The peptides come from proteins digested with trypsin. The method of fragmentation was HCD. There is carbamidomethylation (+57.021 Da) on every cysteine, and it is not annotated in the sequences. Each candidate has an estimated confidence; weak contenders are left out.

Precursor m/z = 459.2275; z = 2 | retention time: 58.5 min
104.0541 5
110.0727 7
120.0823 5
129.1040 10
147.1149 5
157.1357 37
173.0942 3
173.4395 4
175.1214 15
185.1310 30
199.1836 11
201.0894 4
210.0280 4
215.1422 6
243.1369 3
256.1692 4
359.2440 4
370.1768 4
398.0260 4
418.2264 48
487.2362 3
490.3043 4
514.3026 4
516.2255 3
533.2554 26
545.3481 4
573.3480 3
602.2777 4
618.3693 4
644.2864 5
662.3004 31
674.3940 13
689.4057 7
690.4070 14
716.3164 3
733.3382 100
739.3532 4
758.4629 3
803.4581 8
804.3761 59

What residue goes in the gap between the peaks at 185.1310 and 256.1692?
The two peaks differ by 71.0382; this matches alanine (A), residue mass 71.0371.

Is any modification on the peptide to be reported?
The answer is no.

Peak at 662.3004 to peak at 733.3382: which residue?
The gap equals 71.0378 and corresponds to alanine (A), which has a residue mass of 71.0371.

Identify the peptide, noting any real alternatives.
LAAEDGWR (prob. 99%)

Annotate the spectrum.
157.14	a2
173.09	internal AE-CO
175.12	y1
185.13	b2
201.09	internal AE
256.17	b3
418.23	y3
516.23	y4-NH3
533.26	y4
644.29	y5-H2O
662.30	y5
716.32	y6-NH3
733.34	y6
804.38	y7